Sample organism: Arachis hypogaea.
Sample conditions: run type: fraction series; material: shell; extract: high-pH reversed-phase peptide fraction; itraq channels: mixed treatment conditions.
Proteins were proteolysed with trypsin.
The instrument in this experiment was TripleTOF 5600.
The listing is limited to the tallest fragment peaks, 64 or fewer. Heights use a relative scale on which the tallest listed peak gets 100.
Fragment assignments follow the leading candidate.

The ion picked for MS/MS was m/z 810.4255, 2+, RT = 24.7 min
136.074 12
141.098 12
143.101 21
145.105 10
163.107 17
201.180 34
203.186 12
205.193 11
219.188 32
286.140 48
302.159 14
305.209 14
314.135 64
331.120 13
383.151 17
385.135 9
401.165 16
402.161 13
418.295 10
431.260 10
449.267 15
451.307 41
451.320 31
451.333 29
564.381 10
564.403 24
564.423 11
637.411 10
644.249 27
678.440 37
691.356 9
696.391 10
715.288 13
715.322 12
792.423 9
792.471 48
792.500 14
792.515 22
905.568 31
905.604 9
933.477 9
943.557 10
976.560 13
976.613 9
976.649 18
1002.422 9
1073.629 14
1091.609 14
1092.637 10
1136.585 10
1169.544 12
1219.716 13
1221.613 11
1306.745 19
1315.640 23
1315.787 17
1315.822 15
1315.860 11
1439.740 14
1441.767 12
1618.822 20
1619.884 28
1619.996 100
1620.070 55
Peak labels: 286.140 = a3, 314.135 = b3, 383.151 = b4-H2O, 401.165 = b4, 402.161 = internal SQDA, 451.320 = y1, 564.403 = y2, 644.249 = b6, 678.440 = y3, 715.288 = b7, 792.500 = y4, 905.568 = y5, 976.613 = y6, 1073.629 = y7-H2O, 1169.544 = b11, 1219.716 = y8, 1306.745 = y9
Call: (+42.01)-GDVSQDALNNLK(+304.21), probability 99%
Matched intensity: 32%; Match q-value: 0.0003; Stretches of unproven order: G1-V3, Q5-D6